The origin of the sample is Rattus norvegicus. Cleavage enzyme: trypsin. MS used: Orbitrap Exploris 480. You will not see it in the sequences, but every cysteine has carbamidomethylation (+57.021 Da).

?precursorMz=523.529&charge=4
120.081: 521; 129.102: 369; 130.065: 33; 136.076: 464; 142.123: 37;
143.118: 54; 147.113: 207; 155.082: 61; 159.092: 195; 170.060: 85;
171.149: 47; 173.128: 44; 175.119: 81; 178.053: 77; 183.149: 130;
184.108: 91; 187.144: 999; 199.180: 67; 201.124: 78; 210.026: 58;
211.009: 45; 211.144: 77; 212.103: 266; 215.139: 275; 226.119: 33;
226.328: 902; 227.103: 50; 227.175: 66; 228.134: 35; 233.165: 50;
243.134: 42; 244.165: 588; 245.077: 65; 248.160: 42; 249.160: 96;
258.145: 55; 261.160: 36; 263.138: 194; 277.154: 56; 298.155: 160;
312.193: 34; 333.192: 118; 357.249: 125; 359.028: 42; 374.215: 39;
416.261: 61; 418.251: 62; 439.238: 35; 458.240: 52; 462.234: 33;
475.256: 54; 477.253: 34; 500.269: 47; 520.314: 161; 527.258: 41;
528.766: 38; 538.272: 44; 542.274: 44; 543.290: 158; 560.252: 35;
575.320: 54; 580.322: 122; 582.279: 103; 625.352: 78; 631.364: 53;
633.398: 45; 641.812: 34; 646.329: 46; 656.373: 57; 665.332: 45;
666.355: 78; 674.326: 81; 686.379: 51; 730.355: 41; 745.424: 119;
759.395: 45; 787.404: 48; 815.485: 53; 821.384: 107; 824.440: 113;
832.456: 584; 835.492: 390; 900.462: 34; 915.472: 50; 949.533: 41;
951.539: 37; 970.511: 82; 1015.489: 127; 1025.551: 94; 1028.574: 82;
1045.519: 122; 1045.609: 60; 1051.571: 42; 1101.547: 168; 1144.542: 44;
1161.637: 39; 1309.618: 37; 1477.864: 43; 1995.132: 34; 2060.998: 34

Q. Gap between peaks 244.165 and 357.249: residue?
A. The difference is 113.084, which corresponds to leucine or isoleucine (L/I), residue mass 113.084.

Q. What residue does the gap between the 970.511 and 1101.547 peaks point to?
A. Between the peaks lies a gap of 131.036, matching methionine (M), for which the residue mass is 131.040.

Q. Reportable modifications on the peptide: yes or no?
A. The answer is no.

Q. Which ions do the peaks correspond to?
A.
y2	244.165
immonium Y	136.076
y1-H2O	129.102
y1	147.113
immonium W	159.092
b9	1101.547
y4	520.314
b2-NH3	298.155
y3	357.249
b8	970.511
b15-H2O 2+	915.472
y5	633.398
b11 2+	665.332
b9-H2O 2+	542.274
y7 2+	439.238

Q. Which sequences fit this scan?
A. WKDSLRPSMIDELYLPK, 99%
Probably co-isolated: TLSGLLEWK (2+, m/z 523.80): b2 215.139, y2 333.192, y3 462.234, y4 575.320, y6 745.424, y7 832.456